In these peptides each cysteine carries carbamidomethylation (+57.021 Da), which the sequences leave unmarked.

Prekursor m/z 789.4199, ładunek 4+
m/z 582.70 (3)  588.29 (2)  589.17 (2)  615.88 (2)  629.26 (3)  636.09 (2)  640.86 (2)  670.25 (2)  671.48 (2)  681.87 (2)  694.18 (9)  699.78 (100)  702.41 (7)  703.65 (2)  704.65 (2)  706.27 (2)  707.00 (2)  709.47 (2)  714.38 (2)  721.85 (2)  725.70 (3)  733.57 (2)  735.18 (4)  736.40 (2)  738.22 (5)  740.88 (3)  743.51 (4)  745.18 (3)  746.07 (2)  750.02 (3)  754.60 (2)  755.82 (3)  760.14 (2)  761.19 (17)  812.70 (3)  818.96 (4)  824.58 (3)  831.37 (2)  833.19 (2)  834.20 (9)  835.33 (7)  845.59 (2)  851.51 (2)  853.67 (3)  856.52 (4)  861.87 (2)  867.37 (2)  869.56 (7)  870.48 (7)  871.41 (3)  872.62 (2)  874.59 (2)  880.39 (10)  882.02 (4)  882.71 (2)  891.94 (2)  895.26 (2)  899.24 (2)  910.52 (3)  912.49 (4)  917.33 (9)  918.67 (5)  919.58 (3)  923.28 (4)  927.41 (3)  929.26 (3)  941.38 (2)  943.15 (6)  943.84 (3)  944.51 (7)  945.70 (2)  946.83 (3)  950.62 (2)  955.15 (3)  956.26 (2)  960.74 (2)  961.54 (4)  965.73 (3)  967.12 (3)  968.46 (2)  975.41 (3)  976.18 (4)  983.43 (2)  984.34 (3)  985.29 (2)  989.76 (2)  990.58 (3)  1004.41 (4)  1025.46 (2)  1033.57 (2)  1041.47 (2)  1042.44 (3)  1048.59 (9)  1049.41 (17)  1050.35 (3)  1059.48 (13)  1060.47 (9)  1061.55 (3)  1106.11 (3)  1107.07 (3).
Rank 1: DCNKAIELDPNFAKAYVRKAQALFMLK
Est. probability: 99%
Lower-ranked matches: nothing close
Modifications: only the fixed ones; Mass error: +1.2 ppm; Bond coverage: 5 of 26; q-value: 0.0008; From protein: Heat shock protein sti1 homolog (sti1, Q9USI5); Protein's organism: Schizosaccharomyces pombe; Measured neutral mass: 3153.650 Da; Residues the ladder does not order: D1-I6, P10-A13, K14-K27
Peak assignments: 699.78 = y18+++, 702.41 = b6+, 831.37 = b7+, 834.20 = y14++, 944.51 = b8+, 945.70 = b8+ M+1, 1048.59 = y18++, 1059.48 = b9+, 1060.47 = b9+ M+1

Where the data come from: Material from Schizosaccharomyces pombe OY26 was analysed. Conditions of this sample: strain: oy26; material: whole cell lysate; extract: in-gel digest with AspN. The digesting enzyme was Asp-N. Mass spectrometer LTQ Orbitrap Elite, fragmentation CID. The fragment scans are low resolution (about ±0.5 m/z).